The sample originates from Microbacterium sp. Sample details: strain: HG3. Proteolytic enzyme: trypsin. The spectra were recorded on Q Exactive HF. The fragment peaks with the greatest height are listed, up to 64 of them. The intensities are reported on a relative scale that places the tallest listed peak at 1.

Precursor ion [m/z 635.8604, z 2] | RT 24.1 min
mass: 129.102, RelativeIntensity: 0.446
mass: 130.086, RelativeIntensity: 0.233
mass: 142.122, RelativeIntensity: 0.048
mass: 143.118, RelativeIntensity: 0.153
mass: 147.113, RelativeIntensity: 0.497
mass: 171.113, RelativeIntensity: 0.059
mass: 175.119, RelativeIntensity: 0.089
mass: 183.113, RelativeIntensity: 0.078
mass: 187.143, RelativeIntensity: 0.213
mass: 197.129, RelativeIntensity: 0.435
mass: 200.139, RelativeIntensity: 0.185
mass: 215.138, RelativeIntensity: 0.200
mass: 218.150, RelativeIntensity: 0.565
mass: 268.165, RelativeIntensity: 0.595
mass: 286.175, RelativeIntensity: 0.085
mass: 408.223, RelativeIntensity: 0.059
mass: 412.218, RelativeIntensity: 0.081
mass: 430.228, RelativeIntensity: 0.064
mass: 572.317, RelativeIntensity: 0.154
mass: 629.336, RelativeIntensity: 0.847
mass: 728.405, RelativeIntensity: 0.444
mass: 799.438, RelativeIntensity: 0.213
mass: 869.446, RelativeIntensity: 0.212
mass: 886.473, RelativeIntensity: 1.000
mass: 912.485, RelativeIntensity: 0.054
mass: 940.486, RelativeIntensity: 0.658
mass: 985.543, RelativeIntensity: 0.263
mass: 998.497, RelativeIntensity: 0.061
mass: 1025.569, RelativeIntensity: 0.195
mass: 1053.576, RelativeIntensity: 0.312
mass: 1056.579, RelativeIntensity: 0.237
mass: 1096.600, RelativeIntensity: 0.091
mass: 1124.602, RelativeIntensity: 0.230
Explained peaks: [(886.473, "y9"), (629.336, "y6"), (268.165, "b3-H2O"), (728.405, "y7"), (197.129, "b2-H2O"), (985.543, "y10"), (1056.579, "y11"), (187.143, "a2"), (799.438, "y8"), (869.446, "y9-NH3"), (215.138, "b2"), (1025.569, "b11"), (572.317, "y5"), (143.118, "int AV-CO"), (1096.600, "b12"), (175.119, "y1"), (286.175, "b3"), (171.113, "int AV")]
Ranked matches:
  ITAVSAVGPTQAR (confident)
PTMs: none | Chemical formula: C54H95N17O18 | Explained intensity: 61% | Backbone bonds with an ion: 9 of 12 | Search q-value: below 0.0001 | Measured neutral mass: 1269.706 Da | Residues the ladder does not order: I1-T2, P9-Q11